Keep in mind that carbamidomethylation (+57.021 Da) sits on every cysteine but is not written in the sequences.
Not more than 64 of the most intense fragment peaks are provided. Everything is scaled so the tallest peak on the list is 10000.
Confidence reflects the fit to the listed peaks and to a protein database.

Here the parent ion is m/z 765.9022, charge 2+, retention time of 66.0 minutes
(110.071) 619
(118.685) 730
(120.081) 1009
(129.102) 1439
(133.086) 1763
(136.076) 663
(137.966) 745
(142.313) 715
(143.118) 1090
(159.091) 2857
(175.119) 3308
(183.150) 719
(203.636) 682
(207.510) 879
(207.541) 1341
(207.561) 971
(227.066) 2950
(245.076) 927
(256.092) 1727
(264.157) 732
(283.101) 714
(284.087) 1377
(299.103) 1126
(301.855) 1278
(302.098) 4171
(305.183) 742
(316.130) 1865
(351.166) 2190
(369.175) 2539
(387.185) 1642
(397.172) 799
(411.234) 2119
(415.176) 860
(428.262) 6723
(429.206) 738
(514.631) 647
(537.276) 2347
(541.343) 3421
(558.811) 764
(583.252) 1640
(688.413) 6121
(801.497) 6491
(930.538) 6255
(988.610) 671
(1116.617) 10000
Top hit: EN(deam)GIWELFLPGVR (prob. 0.98)
Modified residues: deamidation on N2
Explained intensity: 67%
Backbone bonds with an ion: 9 of 12
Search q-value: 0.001
Neutral mass: 1529.790 Da
Order not fixed by the main ion series: E1-N2, P10-V12
Fragment assignments:
175.119	y1
428.262	y4
541.343	y5
688.413	y6
801.497	y7
930.538	y8
1116.617	y9
558.811	y9(2+)
245.076	b2
302.098	b3
411.234	y4-NH3
227.066	b2-H2O
284.087	b3-H2O
397.172	b4-H2O
583.252	b5-H2O
316.130	int WE
120.081	F immonium
159.091	W immonium

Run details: Protease used: trypsin. For these measurements the instrument was Q Exactive and fragmentation was done by HCD.